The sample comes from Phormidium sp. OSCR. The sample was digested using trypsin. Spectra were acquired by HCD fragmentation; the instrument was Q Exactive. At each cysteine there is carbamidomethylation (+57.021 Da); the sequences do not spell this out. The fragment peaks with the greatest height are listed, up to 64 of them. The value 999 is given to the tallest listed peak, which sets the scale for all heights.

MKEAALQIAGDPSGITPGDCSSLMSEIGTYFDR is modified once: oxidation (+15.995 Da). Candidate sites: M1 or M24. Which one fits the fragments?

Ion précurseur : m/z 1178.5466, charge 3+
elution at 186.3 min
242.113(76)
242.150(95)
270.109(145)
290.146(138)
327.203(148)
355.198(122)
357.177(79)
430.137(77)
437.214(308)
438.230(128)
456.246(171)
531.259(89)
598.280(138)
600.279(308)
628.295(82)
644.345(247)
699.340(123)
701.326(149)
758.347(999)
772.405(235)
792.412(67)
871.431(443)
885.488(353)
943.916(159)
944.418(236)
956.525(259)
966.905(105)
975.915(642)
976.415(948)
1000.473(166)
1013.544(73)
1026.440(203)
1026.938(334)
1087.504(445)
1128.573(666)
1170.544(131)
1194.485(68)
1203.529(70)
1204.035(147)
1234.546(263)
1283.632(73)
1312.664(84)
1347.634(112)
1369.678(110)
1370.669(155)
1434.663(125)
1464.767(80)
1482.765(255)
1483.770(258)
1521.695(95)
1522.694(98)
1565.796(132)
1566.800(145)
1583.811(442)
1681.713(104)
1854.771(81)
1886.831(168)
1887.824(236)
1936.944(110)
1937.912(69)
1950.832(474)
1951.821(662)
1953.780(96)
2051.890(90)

Fits M24, not M1: y17^2+ at 975.915, b11 at 1128.573 and y17 at 1950.832. The modification is on M24: MKEAALQIAGDPSGITPGDCSSLM(ox)SEIGTYFDR.

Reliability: firm
Peak assignments:
m/z 290.146: y2
m/z 437.214: y3
m/z 600.279: y4
m/z 701.326: y5
m/z 758.347: y6
m/z 871.431: y7
m/z 1000.473: y8
m/z 1087.504: y9
m/z 1234.546: y10
m/z 1347.634: y11
m/z 1434.663: y12
m/z 1521.695: y13
m/z 1681.713: y14
m/z 1950.832: y17
m/z 975.915: y17^2+
m/z 2051.890: y18
m/z 1026.440: y18^2+
m/z 1203.529: y22^2+
m/z 531.259: b5
m/z 644.345: b6
m/z 772.405: b7
m/z 885.488: b8
m/z 956.525: b9
m/z 1013.544: b10
m/z 1128.573: b11
m/z 1312.664: b13
m/z 1369.678: b14
m/z 1482.765: b15
m/z 1583.811: b16
m/z 792.412: b16^2+
m/z 1170.544: y10-CH4SO
m/z 1283.632: y11-CH4SO
m/z 1370.669: y12-CH4SO
m/z 1886.831: y17-CH4SO
m/z 943.916: y17-CH4SO^2+
m/z 966.905: y17-H2O^2+
m/z 1464.767: b15-H2O
m/z 1565.796: b16-H2O
m/z 1566.800: b16-NH3
m/z 242.113: PSG internal
m/z 242.150: LQ internal
m/z 270.109: GDP internal
m/z 355.198: PSGI internal
m/z 357.177: IAGD internal
m/z 430.137: PGDC internal
m/z 456.246: PSGIT internal
m/z 944.418: y17-CH4SO^2+ iso1
m/z 976.415: y17^2+ iso1
m/z 1026.938: y18^2+ iso1
m/z 1204.035: y22^2+ iso1
m/z 1483.770: b15 iso1
m/z 1522.694: y13 iso1
m/z 1887.824: y17-CH4SO iso1
m/z 1951.821: y17 iso1